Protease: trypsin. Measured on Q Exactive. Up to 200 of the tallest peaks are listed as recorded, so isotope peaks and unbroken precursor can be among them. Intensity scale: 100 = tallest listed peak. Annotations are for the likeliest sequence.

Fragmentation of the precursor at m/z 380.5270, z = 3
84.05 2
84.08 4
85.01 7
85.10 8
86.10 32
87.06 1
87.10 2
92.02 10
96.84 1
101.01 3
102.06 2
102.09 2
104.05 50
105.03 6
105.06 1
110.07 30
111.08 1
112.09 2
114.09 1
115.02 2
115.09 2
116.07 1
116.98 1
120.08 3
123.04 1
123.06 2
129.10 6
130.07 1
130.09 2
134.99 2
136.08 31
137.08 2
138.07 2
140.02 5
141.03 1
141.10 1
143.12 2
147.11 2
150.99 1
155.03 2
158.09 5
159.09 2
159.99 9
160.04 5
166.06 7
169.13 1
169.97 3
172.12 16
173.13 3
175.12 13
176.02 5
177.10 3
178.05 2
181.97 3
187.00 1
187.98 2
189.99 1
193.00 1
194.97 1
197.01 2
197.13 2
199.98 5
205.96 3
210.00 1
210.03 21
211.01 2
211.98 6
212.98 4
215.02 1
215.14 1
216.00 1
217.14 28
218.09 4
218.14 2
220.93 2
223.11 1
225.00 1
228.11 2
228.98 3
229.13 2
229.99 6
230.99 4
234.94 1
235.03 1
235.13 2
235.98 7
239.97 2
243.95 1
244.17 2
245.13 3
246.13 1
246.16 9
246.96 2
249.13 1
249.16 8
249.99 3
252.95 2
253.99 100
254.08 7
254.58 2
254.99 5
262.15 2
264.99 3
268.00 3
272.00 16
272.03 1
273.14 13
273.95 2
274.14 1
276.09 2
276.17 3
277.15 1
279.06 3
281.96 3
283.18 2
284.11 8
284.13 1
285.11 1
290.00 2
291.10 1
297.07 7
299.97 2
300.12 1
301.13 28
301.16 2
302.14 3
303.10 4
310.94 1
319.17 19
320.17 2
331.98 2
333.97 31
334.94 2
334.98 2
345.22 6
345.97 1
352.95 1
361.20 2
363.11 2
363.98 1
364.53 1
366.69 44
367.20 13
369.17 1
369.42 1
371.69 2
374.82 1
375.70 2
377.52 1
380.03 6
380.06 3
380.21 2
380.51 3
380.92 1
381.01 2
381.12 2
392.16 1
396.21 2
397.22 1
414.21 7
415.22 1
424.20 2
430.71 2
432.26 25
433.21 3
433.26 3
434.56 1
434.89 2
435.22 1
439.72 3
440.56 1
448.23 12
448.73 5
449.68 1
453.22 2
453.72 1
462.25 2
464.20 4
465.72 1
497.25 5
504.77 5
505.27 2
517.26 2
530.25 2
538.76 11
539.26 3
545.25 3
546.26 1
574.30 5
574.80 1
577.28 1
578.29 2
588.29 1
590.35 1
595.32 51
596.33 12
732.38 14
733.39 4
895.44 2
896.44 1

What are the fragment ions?
175.12 → y1
262.15 → y2
319.17 → y3
432.26 → y4
595.32 → y5
732.38 → y6
366.69 → y6 2+
895.44 → y7
448.23 → y7 2+
504.77 → y8 2+
245.13 → b2
545.25 → b4
439.72 → b7 2+
158.09 → y1-NH3
301.16 → y3-H2O
578.29 → y5-NH3
430.71 → b7-H2O 2+
217.14 → a2
249.16 → internal IY-CO
273.14 → internal YH-CO
277.15 → internal IY
301.13 → internal YH
414.21 → internal IYH
464.20 → internal YHY
577.28 → internal IYHY
86.10 → immonium L/I
104.05 → immonium M
110.07 → immonium H
112.09 → immonium R-NH3
136.08 → immonium Y
87.10 → immonium L/I M+1
105.06 → immonium M M+1
111.08 → immonium H M+1
137.08 → immonium Y M+1
218.14 → a2 M+1
246.13 → b2 M+1
274.14 → internal YH-CO M+1
367.20 → y6 2+ M+1
415.22 → internal IYH M+1
433.26 → y4 M+1
448.73 → y7 2+ M+1
546.26 → b4 M+1
596.33 → y5 M+1
733.39 → y6 M+1
896.44 → y7 M+1

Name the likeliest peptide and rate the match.
MIYHYLGSR 0.99

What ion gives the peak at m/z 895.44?
It is y7 at m/z 895.44: the last 7 residues (YHYLGSR), charge 1+.

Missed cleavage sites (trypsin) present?
None.